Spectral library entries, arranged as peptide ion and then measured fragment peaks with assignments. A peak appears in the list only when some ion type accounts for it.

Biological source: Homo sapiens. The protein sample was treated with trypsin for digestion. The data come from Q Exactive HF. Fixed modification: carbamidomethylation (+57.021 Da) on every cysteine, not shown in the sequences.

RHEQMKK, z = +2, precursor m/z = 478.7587
<peaks>
104.053;60 <imm(M)>,
110.072;84 <imm(H)>,
112.088;15 <imm(R-NH3)>,
129.102;999 <y1-H2O>,
130.087;236 <y1-NH3>,
147.113;253 <y1>,
260.142;58 <internal MK>,
267.109;16 <internal HE>,
275.207;60 <y2>,
276.137;169 <b4++>,
294.167;73 <b2>,
395.216;19 <a3>,
405.705;23 <b6++>,
423.211;132 <b3>,
470.245;51 <p-NH3++>,
523.272;45 <a4>,
534.240;42 <b4-NH3>,
551.271;214 <b4>,
654.314;325 <a5>,
665.281;22 <b5-NH3>,
682.308;248 <b5>,
810.404;238 <b6>
</peaks>
Reliability: 99%

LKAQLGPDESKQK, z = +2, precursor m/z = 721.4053
<peaks>
129.102;999 <y1-H2O>,
200.103;84 <internal AQ>,
242.186;172 <b2>,
258.144;64 <y2-NH3>,
275.171;48 <y2>,
313.224;42 <b3>,
601.320;53 <y5-H2O>,
664.860;48 <y12++>,
831.418;75 <y7>,
888.438;399 <y8>,
1001.515;230 <y9>,
1200.609;253 <y11>
</peaks>
Reliability: 99%

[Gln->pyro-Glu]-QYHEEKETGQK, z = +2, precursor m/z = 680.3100
<peaks>
102.056;67 <imm(E)>,
110.072;426 <imm(H)>,
129.102;999 <y1-H2O>,
130.086;100 <y1-NH3>,
147.113;257 <y1>,
412.163;456 <b3>,
433.240;108 <y4>,
541.205;136 <b4>,
615.794;304 <y10-H2O++>,
670.250;118 <b5>,
671.808;253 <p-NH3++>,
690.372;119 <y6>,
819.433;82 <y7>,
909.369;77 <b7-H2O>,
948.445;147 <y8>
</peaks>
Reliability: 99%